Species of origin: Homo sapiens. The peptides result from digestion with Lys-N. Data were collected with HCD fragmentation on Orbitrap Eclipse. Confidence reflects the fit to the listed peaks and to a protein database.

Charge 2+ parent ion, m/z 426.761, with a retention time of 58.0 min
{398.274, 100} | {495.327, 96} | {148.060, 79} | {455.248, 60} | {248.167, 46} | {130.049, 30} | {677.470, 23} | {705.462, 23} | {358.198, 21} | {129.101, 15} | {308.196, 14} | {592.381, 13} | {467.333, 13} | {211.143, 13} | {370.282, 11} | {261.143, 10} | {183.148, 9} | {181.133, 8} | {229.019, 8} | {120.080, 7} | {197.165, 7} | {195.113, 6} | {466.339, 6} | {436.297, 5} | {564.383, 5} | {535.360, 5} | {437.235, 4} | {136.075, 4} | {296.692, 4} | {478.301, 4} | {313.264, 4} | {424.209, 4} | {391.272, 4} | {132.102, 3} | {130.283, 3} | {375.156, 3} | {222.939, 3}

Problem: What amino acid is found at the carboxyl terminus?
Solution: The residue is glutamate (E).

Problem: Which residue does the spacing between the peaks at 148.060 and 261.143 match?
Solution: Spacing 113.083 -> leucine or isoleucine (L/I), residue mass 113.084.

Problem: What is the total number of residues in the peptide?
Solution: Its length is 8 residues.

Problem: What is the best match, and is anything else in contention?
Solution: KVGLPPLE 0.99

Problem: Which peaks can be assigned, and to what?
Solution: 130.049: y1-H2O, 148.060: y1, 195.113: internal PP, 211.143: b2-NH3, 248.167: b5²⁺, 261.143: y2, 296.692: b6²⁺, 308.196: internal LPP, 358.198: y3, 370.282: a4, 398.274: b4, 437.235: y4-H2O, 455.248: y4, 467.333: a5, 478.301: b5-NH3, 495.327: b5, 564.383: a6, 592.381: b6, 677.470: a7, 705.462: b7